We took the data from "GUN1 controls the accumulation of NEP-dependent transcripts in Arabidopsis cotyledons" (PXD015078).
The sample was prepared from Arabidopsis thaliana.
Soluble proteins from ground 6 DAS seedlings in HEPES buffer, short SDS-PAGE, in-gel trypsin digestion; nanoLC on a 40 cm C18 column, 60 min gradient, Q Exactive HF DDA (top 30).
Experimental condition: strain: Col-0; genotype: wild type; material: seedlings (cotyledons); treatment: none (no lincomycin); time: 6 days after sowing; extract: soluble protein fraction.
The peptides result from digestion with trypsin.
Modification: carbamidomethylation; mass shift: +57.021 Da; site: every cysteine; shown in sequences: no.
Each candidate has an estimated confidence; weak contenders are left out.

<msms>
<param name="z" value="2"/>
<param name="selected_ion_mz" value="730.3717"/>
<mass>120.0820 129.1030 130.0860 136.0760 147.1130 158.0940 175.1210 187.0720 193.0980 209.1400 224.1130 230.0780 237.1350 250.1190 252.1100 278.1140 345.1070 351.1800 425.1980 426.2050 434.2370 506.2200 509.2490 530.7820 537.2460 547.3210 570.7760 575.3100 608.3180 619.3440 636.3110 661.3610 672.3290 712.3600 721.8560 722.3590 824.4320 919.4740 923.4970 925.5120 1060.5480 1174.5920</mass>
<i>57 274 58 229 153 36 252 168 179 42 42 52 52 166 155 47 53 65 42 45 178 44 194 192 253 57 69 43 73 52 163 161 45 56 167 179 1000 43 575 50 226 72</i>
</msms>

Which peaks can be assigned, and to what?
175.1210 y1+ +R, 434.2370 y4+ +GTT, 547.3210 y5+ +I, 661.3610 y6+ +N, 824.4320 y7+ +Y, 923.4970 y8+ +V, 1060.5480 y9+ +H, 530.7820 y9++, 1174.5920 y10+ +N, 187.0720 b2+ +GE, 537.2460 b5+ +VNH, 636.3110 b6+ +V, 158.0940 y1-NH3+, 509.2490 a5+, 608.3180 a6+, 721.8560 p-NH3++, 209.1400 internal-HV-CO, 224.1130 internal-NH-CO, 237.1350 internal-HV, 250.1190 internal-YN-CO, 252.1100 internal-NH, 278.1140 internal-YN, 351.1800 internal-VNH, 136.0760 imm Y, 722.3590 p-NH3++ M+1

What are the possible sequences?
GEVNHVYNIGTTR (99%)